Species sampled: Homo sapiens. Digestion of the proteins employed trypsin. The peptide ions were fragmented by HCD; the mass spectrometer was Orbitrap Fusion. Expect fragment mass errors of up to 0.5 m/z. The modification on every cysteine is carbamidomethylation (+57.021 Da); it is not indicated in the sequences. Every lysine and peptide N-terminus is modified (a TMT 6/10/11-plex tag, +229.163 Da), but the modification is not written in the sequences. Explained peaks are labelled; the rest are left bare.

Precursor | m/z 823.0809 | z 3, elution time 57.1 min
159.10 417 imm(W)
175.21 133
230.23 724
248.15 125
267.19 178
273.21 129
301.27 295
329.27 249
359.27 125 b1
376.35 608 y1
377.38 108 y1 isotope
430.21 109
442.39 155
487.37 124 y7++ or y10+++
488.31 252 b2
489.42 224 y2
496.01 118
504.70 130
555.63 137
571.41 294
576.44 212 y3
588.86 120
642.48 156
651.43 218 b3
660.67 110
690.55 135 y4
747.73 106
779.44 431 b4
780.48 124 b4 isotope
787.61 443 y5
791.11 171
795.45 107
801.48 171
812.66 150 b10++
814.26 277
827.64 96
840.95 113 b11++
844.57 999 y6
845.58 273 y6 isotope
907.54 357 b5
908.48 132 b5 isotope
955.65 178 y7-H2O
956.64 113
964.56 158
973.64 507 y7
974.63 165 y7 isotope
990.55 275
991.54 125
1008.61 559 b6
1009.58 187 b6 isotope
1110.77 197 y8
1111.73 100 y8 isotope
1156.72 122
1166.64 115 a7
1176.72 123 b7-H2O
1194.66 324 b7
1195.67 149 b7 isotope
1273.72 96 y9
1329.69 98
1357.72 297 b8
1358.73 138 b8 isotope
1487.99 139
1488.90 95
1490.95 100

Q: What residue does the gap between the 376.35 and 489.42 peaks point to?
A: A difference of 113.07 is observed; it matches leucine or isoleucine (L/I), residue mass 113.08.

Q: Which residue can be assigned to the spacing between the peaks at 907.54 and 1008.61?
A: The step is 101.07; threonine (T) has residue mass 101.05 and matches it.

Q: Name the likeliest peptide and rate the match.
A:
1. EEYQQTWYHEGPNSLK, almost certain

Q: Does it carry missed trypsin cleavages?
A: No, none.

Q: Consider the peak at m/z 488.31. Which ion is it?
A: The peak at m/z 488.31 is assigned to b2, which represents the first 2 residues (EE), charge 1+.